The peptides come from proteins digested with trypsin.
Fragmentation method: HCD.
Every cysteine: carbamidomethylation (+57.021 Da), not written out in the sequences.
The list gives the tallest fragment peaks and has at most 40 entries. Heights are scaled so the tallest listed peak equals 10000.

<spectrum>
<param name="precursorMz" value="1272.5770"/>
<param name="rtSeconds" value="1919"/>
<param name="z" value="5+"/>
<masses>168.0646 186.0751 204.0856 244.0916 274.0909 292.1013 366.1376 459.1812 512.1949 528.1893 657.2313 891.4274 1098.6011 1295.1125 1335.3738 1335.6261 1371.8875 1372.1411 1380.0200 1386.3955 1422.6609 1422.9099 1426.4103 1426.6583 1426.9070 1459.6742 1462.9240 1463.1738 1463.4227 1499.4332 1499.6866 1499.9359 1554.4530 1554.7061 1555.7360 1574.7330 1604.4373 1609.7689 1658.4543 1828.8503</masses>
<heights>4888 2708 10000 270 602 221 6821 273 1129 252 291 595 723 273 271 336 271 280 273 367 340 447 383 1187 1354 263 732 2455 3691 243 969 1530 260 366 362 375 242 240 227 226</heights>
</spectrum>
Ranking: none found